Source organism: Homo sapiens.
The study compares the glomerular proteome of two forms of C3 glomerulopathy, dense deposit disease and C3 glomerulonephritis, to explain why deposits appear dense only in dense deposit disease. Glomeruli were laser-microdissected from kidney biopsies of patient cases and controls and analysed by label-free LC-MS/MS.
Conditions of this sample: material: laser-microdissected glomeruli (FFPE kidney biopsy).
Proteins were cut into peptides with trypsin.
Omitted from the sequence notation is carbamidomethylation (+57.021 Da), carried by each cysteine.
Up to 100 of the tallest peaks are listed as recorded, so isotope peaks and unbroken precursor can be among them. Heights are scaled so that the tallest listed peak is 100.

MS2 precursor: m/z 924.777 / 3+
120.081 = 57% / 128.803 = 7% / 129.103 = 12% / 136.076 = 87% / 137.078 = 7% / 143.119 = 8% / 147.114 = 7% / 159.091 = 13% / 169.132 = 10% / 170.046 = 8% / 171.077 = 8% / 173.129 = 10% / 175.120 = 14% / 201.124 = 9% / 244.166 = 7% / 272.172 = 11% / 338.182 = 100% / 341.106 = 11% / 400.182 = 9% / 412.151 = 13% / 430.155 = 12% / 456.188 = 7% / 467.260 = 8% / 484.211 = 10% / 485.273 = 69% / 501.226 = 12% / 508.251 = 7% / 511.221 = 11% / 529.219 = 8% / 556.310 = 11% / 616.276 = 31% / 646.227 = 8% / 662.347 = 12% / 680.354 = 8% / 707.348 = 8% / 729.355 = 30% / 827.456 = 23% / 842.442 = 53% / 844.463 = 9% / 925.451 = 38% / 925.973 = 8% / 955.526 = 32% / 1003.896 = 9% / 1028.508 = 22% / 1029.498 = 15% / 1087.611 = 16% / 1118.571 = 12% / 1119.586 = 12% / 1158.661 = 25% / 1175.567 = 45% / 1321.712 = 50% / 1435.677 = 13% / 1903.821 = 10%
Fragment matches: 175.120 (y1), 338.182 (y2), 616.276 (y4), 729.355 (y5), 842.442 (y6), 955.526 (y7), 1118.571 (y8), 680.354 (b7), 1028.508 (b10), 1175.567 (b11), 662.347 (b7-H2O), 1435.677 (b14-NH3), 169.132 (a2), 120.081 (Imm-F), 136.076 (Imm-Y), 137.078 (Imm-Y iso1)
Ranking:
1. VPVDPATYGQFYGGDSYIILYN(+0.98)YR (prob. 0.90)
Modifications: deamidation on N22
Elemental formula: C131H182N28O39
Monoisotopic mass: 2771.3119 Da
Explained intensity: 51%
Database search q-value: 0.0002
Order not fixed by the main ion series: V1-T7, Y8-Q10, Y12-S16, Y21-N22